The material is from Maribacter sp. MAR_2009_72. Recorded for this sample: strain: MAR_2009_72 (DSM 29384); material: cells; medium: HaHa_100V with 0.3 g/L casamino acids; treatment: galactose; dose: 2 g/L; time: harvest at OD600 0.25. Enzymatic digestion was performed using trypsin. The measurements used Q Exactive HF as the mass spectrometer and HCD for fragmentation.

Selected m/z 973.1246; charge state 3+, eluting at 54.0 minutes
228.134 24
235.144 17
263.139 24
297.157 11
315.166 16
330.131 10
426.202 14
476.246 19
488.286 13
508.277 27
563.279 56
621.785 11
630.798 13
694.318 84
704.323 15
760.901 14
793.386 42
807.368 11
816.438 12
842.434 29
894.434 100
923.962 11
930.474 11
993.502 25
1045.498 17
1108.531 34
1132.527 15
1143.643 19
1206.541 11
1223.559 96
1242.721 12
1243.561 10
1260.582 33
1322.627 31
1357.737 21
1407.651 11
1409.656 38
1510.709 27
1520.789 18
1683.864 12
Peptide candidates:
1. INSLKEMNDSQFTSVDDVTVMSNNTK (high)
Molecular formula: C120H197N33O47S2; Theoretical neutral mass: 2916.3481 Da; Matched intensity: 72%; Cleavages seen: 17 of 25; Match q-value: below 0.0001; Observed mass: 2916.352 Da
Marked peaks:
b2+ 228.134
b3-H2O+ 297.157
b3+ 315.166
internal VDD 330.131
y4+ 476.246
y5+ 563.279
b11++ 630.798
y6+ 694.318
y7+ 793.386
y8+ 894.434
b8+ 930.474
y9+ 993.502
b9+ 1045.498
y10+ 1108.531
b10+ 1132.527
y11-NH3+ 1206.541
y11+ 1223.559
b11-NH3+ 1243.561
b11+ 1260.582
y12+ 1322.627
b12+ 1407.651
y13+ 1409.656
y14+ 1510.709